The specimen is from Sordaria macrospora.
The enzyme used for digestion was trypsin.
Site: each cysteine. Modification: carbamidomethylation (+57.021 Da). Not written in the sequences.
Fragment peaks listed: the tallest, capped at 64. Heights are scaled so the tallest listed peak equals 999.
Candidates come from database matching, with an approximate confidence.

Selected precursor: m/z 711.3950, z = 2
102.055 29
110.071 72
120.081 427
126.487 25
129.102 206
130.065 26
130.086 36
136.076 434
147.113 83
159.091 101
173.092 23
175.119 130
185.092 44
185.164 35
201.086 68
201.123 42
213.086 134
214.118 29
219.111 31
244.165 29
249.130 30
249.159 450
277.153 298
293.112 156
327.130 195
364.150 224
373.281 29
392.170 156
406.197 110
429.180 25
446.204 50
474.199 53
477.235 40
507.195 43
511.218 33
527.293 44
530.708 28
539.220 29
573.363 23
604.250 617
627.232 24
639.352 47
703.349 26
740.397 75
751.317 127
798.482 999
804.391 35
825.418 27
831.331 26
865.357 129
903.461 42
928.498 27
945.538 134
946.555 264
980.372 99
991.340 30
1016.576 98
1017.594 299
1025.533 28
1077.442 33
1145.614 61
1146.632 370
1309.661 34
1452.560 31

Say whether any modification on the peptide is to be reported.
Negative.

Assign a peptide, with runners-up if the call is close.
IYEAFPQTAILR, 0.99

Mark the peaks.
102.055 imm(E)
120.081 imm(F)
136.076 imm(Y)
173.092 int TA
175.119 y1+
201.086 int EA
219.111 int AF
249.159 a2+
277.153 b2+
293.112 int YE
364.150 int YEA
406.197 b3+
477.235 b4+
511.218 int YEAF
573.363 y5+
703.349 b6-H2O+
798.482 y7+
945.538 y8+
1016.576 y9+
1145.614 y10+

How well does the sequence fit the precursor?
The mass error is +2.8 ppm, as the calculated m/z is 711.3930.

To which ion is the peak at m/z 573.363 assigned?
mz=573.363; ion=y5+; description=the last 5 residues (TAILR), charge 1+